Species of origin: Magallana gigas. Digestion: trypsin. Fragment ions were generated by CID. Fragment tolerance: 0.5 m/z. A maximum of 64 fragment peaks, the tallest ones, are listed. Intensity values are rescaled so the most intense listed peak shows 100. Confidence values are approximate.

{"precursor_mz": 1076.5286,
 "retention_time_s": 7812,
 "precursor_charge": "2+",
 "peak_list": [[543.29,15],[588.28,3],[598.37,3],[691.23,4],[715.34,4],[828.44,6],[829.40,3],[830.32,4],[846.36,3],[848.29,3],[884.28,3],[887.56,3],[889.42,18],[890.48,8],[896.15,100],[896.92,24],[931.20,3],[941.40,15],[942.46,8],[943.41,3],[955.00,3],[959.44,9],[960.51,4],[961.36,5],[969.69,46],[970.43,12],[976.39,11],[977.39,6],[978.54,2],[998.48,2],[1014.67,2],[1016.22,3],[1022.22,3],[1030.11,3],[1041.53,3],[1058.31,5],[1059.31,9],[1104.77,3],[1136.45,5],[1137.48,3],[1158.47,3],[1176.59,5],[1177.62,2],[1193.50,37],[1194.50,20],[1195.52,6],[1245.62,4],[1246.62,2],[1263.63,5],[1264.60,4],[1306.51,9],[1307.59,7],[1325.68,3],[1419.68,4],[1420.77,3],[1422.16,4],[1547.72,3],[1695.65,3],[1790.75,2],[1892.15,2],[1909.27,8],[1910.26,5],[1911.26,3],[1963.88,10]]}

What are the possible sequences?
LTFPGGC[+57.0215]LIGC[+57.0215]SPGFMNVPK (0.90)

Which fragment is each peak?
  588.28 y5
  715.34 b7-18
  828.44 b8-18
  829.40 b8-18 isotope
  846.36 b8
  889.42 y8
  890.48 y8 isotope
  896.15 y17^2+
  941.40 b9-18
  942.46 b9-18 isotope
  959.44 b9
  960.51 b9 isotope
  969.69 y18^2+
  976.39 y9
  977.39 y9 isotope
  998.48 b10-18
  1136.45 y10
  1137.48 y10 isotope
  1158.47 b11-18
  1176.59 b11
  1177.62 b11 isotope
  1193.50 y11
  1194.50 y11 isotope
  1245.62 b12-18
  1246.62 b12-18 isotope
  1263.63 b12
  1264.60 b12 isotope
  1306.51 y12
  1307.59 y12 isotope
  1419.68 y13
  1420.77 y13 isotope
  1695.65 b16
  1790.75 y17